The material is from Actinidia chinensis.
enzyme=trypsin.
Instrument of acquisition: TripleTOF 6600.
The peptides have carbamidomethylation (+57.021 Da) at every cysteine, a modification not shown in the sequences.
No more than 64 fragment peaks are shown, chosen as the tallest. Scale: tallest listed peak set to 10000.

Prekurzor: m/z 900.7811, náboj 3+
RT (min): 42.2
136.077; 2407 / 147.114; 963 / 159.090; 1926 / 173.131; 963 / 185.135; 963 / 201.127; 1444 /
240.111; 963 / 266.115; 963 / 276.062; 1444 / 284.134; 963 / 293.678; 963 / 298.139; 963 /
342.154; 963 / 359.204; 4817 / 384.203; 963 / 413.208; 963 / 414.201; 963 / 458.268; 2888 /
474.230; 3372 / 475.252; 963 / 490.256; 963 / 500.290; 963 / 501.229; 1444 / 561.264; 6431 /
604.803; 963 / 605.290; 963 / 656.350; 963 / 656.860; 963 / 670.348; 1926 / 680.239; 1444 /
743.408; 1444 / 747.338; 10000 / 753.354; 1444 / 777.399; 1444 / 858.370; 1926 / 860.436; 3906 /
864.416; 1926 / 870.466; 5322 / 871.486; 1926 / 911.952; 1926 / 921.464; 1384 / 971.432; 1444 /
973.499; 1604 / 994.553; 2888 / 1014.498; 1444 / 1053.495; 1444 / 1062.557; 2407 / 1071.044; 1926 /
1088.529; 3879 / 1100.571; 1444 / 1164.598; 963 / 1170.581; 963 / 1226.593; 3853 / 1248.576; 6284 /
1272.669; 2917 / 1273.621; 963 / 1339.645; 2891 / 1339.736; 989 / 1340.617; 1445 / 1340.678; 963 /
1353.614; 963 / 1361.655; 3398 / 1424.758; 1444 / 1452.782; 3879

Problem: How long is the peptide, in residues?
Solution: It contains 24 residues.

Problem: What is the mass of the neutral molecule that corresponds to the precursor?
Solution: First m/z − 1.00728, then × 3: 2699.321 Da.

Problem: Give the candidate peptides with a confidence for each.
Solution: {"SLTRPTDVPDSGLLCDLLWSDPSR": "99%"}

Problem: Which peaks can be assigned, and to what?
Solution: y(6) 747.338, y(5) 561.264, y(10) 1248.576, b(8) 870.466, y(3) 359.204, y(7) 860.436, y(9) 1088.529, b(14) 1452.782, b(12) 1226.593, y(11) 1361.655, y(4) 474.230, b(4) 458.268, immonium W 159.090, b(13)²⁺ 670.348, b(16)²⁺ 864.416, b(17)-H2O²⁺ 911.952, y(8) 973.499, b(2) 201.127, a(2) 173.131, b(9)-H2O²⁺ 475.252, int. LLWS 500.290, b(12)-H2O²⁺ 604.803, b(12)-NH3²⁺ 605.290

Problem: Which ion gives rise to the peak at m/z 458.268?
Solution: The signal at m/z 458.268 is annotated b(4): the first 4 residues (SLTR), charge 1+.

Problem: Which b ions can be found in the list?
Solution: b2, b4, b8, b12, b13, b14 and b16.

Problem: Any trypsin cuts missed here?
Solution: No missed cleavages.